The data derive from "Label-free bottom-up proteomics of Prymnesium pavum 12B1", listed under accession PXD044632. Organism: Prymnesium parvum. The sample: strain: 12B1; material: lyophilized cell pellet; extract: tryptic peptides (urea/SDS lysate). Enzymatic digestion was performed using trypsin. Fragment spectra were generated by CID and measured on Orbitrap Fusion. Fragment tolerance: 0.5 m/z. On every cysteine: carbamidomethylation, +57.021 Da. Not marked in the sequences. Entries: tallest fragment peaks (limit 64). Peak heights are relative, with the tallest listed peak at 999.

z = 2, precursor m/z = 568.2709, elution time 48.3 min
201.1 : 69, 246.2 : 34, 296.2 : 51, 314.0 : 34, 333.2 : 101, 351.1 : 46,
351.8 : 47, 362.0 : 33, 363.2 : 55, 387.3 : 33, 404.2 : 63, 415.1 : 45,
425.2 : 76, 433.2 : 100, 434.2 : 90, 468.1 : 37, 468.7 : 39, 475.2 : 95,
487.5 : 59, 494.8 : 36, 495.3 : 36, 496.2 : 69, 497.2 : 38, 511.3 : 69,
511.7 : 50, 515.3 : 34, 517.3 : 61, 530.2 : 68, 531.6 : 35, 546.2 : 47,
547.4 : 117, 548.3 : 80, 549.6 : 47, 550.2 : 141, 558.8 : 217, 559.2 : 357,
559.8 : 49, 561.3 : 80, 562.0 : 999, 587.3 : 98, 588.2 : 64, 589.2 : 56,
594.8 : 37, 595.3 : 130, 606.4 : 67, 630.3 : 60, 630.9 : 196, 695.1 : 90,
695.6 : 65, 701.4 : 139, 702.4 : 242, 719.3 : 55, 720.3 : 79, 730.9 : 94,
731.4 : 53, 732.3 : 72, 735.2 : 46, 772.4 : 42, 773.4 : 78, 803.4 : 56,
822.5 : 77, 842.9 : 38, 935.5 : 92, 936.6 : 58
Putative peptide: AELSEMAASAR
Confidence in the match: confident
Formula: C45H78N14O18S
Theoretical neutral mass: 1134.5339 Da
Intensity explained: 22%
Backbone bonds with an ion: 7 of 10
Taxon: Prymnesium parvum
Residues the ladder does not order: A1-E2, S4-E5, A10-R11
Assignments:
201.1 : 69 "b_2+", 246.2 : 34 "y_2+", 296.2 : 51 "b_3-H2O+", 314.0 : 34 "?", 333.2 : 101 "y_3+", 351.1 : 46 "?",
351.8 : 47 "?", 362.0 : 33 "?", 363.2 : 55 "?", 387.3 : 33 "y_4-NH3+", 404.2 : 63 "y_4+", 415.1 : 45 "?",
425.2 : 76 "?", 433.2 : 100 "?", 434.2 : 90 "?", 468.1 : 37 "?", 468.7 : 39 "?", 475.2 : 95 "y_5+",
487.5 : 59 "?", 494.8 : 36 "?", 495.3 : 36 "?", 496.2 : 69 "?", 497.2 : 38 "?", 511.3 : 69 "?",
511.7 : 50 "?", 515.3 : 34 "?", 517.3 : 61 "?", 530.2 : 68 "b_5+", 531.6 : 35 "?", 546.2 : 47 "?",
547.4 : 117 "?", 548.3 : 80 "?", 549.6 : 47 "?", 550.2 : 141 "?", 558.8 : 217 "?", 559.2 : 357 "precursor-H2O++",
559.8 : 49 "?", 561.3 : 80 "?", 562.0 : 999 "?", 587.3 : 98 "?", 588.2 : 64 "?", 589.2 : 56 "?",
594.8 : 37 "?", 595.3 : 130 "?", 606.4 : 67 "y_6+", 630.3 : 60 "?", 630.9 : 196 "?", 695.1 : 90 "?",
695.6 : 65 "?", 701.4 : 139 "?", 702.4 : 242 "?", 719.3 : 55 "?", 720.3 : 79 "?", 730.9 : 94 "?",
731.4 : 53 "?", 732.3 : 72 "b_7+", 735.2 : 46 "?", 772.4 : 42 "?", 773.4 : 78 "?", 803.4 : 56 "b_8+",
822.5 : 77 "y_8+", 842.9 : 38 "?", 935.5 : 92 "y_9+", 936.6 : 58 "y_9+ 13C"